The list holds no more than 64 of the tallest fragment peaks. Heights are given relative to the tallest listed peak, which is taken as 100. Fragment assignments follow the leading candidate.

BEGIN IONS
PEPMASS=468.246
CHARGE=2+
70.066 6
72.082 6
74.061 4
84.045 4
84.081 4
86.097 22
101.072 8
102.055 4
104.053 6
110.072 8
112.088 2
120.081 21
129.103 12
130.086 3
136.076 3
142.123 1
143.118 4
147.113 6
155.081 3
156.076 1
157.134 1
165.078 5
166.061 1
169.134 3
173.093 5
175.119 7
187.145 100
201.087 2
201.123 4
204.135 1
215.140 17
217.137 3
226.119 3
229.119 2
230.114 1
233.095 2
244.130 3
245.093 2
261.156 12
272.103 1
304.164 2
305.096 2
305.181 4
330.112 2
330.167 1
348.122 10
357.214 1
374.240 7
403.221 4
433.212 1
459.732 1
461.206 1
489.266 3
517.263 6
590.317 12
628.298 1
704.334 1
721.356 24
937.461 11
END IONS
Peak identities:
74.06 → a1
84.08 → imm K-NH3
86.10 → imm L/I
104.05 → imm M
129.10 → y1-H2O
130.09 → y1-NH3
147.11 → y1
187.15 → a2
201.12 → internal DL-CO
215.14 → b2
229.12 → internal DL
233.10 → internal MT
244.13 → y2-NH3
261.16 → y2
330.11 → internal MTD-H2O
330.17 → internal TDL
348.12 → internal MTD
357.21 → y3-NH3
374.24 → y3
459.73 → prec-NH3^2
461.21 → internal LMTD
489.27 → y4
590.32 → y5
704.33 → y6-NH3
721.36 → y6
Proposed sequence: TLMTDLNK, confident, 99%
Modifications: none
Chemical formula: C39H70N10O14S
Explained intensity: 65%
Cleavages seen: 6 of 7
Order not fixed by the main ion series: T1-L2

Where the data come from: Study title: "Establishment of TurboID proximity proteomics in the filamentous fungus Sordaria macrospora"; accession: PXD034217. The sample analysed here came from Sordaria macrospora. Recorded for this sample: material: mycelium; medium: Sordaria Westergaard's medium with 50 nM biotin and 40 mg/L arginine; time: 4 days growth; treatment: biotin boost 10 µM, 30 min; extract: biotin affinity purification (Strep-Tactin). The digest was prepared with trypsin. MS/MS acquired on Q Exactive HF. Note that fragments of known charge are reported as if singly charged.